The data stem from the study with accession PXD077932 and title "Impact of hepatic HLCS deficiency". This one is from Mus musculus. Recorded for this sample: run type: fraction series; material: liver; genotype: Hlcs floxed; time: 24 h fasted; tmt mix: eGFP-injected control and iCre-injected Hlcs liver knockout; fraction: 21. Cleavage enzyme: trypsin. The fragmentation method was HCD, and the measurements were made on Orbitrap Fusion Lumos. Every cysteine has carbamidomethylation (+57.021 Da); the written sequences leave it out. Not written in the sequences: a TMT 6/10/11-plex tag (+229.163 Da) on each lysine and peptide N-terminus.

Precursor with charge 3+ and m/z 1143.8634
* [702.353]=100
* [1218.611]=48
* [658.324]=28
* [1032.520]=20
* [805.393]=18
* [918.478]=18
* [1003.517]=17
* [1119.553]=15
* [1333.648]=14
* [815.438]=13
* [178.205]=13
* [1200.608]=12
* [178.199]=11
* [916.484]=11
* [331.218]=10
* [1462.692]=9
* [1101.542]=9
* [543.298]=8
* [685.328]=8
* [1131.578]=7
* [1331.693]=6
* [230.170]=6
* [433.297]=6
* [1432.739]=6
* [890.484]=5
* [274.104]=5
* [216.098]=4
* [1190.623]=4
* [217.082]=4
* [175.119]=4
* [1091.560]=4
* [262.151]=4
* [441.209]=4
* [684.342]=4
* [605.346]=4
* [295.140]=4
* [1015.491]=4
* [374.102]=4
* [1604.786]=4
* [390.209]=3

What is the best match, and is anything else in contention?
{"TPDDFLNSVDEM[Oxidation]DTGDTISQSTLPSQQSR": "almost certain, 99%"}

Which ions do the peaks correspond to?
y1 = 175.119; internal SQ = 216.098; internal DT = 217.082; whole tag = 230.170; y2 = 262.151; internal DTG = 274.104; b1 = 331.218; y3 = 390.209; internal PSQQ = 441.209; b3 = 543.298; b4 = 658.324; y6-H2O = 684.342; y6-NH3 = 685.328; y6 = 702.353; b5 = 805.393; y7 = 815.438; a6 = 890.484; y8 = 916.484; b6 = 918.478; y9 = 1003.517; b7-NH3 = 1015.491; b7 = 1032.520; a8 = 1091.560; b8-H2O = 1101.542; b8 = 1119.553; y10 = 1131.578; a9 = 1190.623; b9-H2O = 1200.608; b9 = 1218.611; y12 = 1331.693; b10 = 1333.648; y13 = 1432.739; b11 = 1462.692; y15 = 1604.786